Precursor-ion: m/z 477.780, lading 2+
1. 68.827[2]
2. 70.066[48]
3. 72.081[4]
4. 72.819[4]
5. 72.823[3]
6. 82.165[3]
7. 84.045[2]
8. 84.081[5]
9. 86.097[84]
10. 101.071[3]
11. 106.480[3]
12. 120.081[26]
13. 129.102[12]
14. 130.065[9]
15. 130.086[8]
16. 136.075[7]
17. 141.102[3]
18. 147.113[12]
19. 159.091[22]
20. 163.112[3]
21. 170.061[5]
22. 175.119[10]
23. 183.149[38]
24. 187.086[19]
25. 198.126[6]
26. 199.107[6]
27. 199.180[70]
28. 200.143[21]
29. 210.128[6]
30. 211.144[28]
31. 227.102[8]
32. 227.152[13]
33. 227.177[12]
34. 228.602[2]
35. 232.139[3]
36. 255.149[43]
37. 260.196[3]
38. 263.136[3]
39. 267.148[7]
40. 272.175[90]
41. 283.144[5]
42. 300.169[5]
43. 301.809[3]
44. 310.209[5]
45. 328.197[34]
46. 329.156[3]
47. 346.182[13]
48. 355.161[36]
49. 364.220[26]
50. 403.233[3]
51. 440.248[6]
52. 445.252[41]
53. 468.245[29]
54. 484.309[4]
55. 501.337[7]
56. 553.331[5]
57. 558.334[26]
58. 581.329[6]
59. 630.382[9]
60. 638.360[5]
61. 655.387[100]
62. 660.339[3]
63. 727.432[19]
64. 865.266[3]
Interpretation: WIPLVNGR [99%]
Elemental formula: C45H71N13O10 | Calculated mass: 953.5447 Da | Backbone bonds with an ion: 6 of 7 | Protein's organism: Mus musculus | Order taken from the database: W1-I2
Labelled peaks:
1. 68.827[2] [?]
2. 70.066[48] [Imm-P]
3. 72.081[4] [Imm-V]
4. 72.819[4] [?]
5. 72.823[3] [?]
6. 82.165[3] [?]
7. 84.045[2] [?]
8. 84.081[5] [?]
9. 86.097[84] [Imm-L/I]
10. 101.071[3] [?]
11. 106.480[3] [?]
12. 120.081[26] [?]
13. 129.102[12] [?]
14. 130.065[9] [?]
15. 130.086[8] [?]
16. 136.075[7] [?]
17. 141.102[3] [?]
18. 147.113[12] [?]
19. 159.091[22] [Imm-W]
20. 163.112[3] [?]
21. 170.061[5] [?]
22. 175.119[10] [y1]
23. 183.149[38] [internal IP-CO]
24. 187.086[19] [?]
25. 198.126[6] [?]
26. 199.107[6] [?]
27. 199.180[70] [?]
28. 200.143[21] [?]
29. 210.128[6] [?]
30. 211.144[28] [internal IP]
31. 227.102[8] [?]
32. 227.152[13] [?]
33. 227.177[12] [?]
34. 228.602[2] [?]
35. 232.139[3] [y2]
36. 255.149[43] [?]
37. 260.196[3] [?]
38. 263.136[3] [?]
39. 267.148[7] [?]
40. 272.175[90] [a2]
41. 283.144[5] [?]
42. 300.169[5] [b2]
43. 301.809[3] [?]
44. 310.209[5] [internal PLV]
45. 328.197[34] [y6^2+]
46. 329.156[3] [y3-NH3]
47. 346.182[13] [y3]
48. 355.161[36] [?]
49. 364.220[26] [?]
50. 403.233[3] [?]
51. 440.248[6] [?]
52. 445.252[41] [y4]
53. 468.245[29] [?]
54. 484.309[4] [?]
55. 501.337[7] [?]
56. 553.331[5] [?]
57. 558.334[26] [y5]
58. 581.329[6] [?]
59. 630.382[9] [?]
60. 638.360[5] [y6-NH3]
61. 655.387[100] [y6]
62. 660.339[3] [?]
63. 727.432[19] [?]
64. 865.266[3] [?]

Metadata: Species listed for the study: Bos taurus and Mus musculus. Recorded for this sample: material: retina serial section; section number: 5. Peptides were produced with trypsin as the protease. Recorded with HCD fragmentation (instrument: Q Exactive HF).